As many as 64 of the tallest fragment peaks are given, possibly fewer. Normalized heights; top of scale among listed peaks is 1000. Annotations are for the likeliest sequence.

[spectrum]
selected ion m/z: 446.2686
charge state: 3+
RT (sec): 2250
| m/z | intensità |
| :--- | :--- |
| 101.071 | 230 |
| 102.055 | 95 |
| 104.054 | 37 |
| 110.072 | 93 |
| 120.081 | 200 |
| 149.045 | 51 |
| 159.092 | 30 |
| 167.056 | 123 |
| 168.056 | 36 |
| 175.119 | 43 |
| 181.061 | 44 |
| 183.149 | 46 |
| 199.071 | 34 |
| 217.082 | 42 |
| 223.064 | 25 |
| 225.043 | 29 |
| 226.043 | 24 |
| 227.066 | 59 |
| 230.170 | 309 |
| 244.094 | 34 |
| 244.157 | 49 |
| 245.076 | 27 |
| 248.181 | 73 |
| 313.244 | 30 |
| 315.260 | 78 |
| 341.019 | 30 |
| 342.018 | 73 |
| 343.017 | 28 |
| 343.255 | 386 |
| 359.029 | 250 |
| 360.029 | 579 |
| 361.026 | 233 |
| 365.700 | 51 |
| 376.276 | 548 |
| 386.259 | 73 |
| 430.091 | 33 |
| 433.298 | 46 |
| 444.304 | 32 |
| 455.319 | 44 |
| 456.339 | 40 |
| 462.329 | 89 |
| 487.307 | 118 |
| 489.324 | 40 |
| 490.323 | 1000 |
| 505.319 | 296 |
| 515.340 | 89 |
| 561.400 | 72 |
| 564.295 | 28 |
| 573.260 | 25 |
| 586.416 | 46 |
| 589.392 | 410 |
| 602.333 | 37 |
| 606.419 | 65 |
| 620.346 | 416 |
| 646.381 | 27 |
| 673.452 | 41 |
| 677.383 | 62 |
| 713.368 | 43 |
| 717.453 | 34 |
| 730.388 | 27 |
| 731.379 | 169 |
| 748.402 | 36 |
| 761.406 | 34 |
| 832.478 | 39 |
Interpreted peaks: 376.276 y1, 505.319 y2, 620.346 y3, 748.402 y4, 343.255 b1, 490.323 b2, 589.392 b3, 717.453 b4, 832.478 b5, 487.307 y2-H2O, 244.157 y2-H2O(2+), 602.333 y3-H2O, 730.388 y4-H2O, 731.379 y4-NH3, 365.700 y4-H2O(2+), 315.260 a1, 462.329 a2, 561.400 a3, 217.082 internal DE-CO, 227.066 internal DE-H2O, 244.094 internal QD, 245.076 internal DE, 101.071 Imm-Q, 102.055 Imm-E, 120.081 Imm-F, 230.170 intact tag
Candidates:
#1 (+229.16)-LFVQDEK(+229.16) - 0.99
Chemical formula: C56[13C]8H103N11[15N]2O17; Error: +2.7 ppm; Backbone bonds with an ion: 6 of 6; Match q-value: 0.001

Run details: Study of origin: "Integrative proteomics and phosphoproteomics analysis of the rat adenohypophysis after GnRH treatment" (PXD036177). Material from Rattus norvegicus was analysed. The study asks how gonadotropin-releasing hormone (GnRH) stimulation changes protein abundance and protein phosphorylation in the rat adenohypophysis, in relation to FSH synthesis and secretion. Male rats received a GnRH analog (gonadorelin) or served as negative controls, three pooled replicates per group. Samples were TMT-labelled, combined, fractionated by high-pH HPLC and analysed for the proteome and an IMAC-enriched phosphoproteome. The sample: material: adenohypophysis; multiplexed conditions: negative control and GnRH (gonadorelin) treated. The protease used was trypsin. Instrument: Q Exactive HF, HCD.